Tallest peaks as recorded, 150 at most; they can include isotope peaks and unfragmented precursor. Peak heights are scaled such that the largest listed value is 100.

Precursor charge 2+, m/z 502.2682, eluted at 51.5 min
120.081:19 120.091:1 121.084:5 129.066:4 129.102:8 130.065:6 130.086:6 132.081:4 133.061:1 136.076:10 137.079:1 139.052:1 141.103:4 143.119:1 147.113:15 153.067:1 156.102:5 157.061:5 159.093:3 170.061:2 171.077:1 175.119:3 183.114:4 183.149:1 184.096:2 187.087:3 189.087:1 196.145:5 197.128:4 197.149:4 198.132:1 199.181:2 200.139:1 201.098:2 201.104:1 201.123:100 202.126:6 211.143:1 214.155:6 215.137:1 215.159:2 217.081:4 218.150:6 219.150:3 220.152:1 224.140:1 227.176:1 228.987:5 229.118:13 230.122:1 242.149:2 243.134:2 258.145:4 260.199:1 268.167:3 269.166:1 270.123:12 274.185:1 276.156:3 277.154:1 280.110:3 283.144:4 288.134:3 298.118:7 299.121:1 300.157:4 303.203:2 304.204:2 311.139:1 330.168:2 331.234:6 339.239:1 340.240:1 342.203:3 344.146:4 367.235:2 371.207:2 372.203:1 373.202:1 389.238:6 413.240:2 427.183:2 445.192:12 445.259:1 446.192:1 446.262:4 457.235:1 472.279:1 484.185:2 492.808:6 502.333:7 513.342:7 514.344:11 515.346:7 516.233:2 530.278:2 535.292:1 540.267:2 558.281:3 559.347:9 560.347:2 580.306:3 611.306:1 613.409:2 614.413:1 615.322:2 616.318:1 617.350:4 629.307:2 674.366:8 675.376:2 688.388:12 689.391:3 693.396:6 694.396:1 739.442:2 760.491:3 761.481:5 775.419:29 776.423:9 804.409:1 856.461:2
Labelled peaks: none
Putative peptide: no peptide assigned
Measured neutral mass: 1002.522 Da

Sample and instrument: The sample: organism: Metallosphaera javensis and Candidatus Micrarchaeota ARM-1; material: whole cells; treatment: co-culture with symbiont ARM-1. Proteins were digested with trypsin. Spectra from Orbitrap Exploris 480, fragmentation method HCD.